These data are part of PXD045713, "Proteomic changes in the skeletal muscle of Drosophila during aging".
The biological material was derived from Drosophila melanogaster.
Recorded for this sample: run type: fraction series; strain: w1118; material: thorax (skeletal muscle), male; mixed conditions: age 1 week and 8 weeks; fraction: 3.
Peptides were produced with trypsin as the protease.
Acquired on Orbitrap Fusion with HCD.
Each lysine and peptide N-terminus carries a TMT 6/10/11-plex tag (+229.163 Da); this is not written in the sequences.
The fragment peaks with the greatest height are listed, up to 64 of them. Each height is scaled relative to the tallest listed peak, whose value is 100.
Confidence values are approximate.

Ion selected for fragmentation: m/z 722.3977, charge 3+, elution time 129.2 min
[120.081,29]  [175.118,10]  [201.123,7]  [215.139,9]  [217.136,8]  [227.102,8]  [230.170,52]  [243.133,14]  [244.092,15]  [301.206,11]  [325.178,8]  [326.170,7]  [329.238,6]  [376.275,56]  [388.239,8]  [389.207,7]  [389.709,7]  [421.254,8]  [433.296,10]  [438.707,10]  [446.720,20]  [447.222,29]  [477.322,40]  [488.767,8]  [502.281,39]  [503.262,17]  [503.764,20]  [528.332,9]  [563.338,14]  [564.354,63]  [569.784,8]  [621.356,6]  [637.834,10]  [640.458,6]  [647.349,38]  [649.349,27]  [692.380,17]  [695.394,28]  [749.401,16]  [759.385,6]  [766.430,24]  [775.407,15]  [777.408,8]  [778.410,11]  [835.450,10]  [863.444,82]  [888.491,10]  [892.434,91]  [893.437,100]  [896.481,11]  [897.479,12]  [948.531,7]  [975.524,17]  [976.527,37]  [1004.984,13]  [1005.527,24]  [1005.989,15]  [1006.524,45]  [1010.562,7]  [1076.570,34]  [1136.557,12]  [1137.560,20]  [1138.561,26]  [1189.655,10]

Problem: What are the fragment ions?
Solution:
- y1 +R, 175.12
- y3 +VF, 421.25
- y5 +PE, 647.35
- y6 +Q, 775.41
- y7 +I, 888.49
- y8 +S, 975.52
- y9 +T, 1076.57
- y10 +L, 1189.66
- b1 +V, 329.24
- b3 +SF, 563.34
- b4 +E, 692.38
- b5 +G, 749.40
- b6 +N, 863.44
- b7 +L, 976.53
- a6, 835.45
- a7, 948.53
- int(PEV), 326.17
- immonium F, 120.08
- cleaved tag, 230.17

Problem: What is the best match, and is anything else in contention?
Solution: VSFEGNLLTSIQPEVFR
P(correct): 99%
Alternative assignments: none

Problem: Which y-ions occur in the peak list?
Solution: y1, y3, y5, y6, y7, y8, y9 and y10.

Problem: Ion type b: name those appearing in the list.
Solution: b1, b3, b4, b5, b6 and b7.